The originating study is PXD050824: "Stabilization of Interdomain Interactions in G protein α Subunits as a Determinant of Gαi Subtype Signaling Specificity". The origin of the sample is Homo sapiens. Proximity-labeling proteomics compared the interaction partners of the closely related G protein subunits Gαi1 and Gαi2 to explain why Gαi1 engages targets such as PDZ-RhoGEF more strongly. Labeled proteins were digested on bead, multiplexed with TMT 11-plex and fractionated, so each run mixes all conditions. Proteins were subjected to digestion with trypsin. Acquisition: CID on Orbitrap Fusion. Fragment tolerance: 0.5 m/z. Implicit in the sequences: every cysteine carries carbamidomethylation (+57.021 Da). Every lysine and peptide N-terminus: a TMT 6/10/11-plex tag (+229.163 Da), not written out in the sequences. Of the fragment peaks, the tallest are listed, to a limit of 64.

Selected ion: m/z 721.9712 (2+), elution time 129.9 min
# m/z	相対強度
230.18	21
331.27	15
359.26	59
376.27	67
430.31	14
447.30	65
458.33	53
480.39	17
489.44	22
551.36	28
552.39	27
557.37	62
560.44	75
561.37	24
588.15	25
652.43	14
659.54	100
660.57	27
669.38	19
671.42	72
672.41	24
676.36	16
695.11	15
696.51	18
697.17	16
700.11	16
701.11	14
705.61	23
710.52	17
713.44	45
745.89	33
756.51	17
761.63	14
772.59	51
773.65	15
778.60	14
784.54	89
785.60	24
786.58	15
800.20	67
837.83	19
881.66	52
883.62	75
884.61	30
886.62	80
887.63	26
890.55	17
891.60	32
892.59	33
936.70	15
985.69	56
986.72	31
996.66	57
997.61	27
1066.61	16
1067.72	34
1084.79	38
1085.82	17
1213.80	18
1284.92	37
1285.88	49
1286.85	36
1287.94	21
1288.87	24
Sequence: EVVNIVLAK
Confidence: high
Alternative assignments: -
Mods: only the fixed ones
Monoisotopic mass: 1441.9274 Da
Protein match: Ligand-dependent nuclear receptor-interacting factor 1 (LRIF1, Q5T3J3)
Residues: 410-418
Neutral mass: 1441.928 Da
Annotation: 376.27: y1; 447.30: y2; 560.44: y3; 659.54: y4; 772.59: y5; 886.62: y6; 985.69: y7; 1084.79: y8; 359.26: b1; 458.33: b2; 557.37: b3; 671.42: b4; 784.54: b5; 883.62: b6; 996.66: b7; 1067.72: b8; 331.27: a1; 756.51: a5; 430.31: a2 or y2-NH3; 561.37: y3 13C; 660.57: y4 13C; 672.41: b4 13C; 773.65: y5 13C; 785.60: b5 13C; 884.61: b6 13C; 887.63: y6 13C; 986.72: y7 13C; 997.61: b7 13C; 1085.82: y8 13C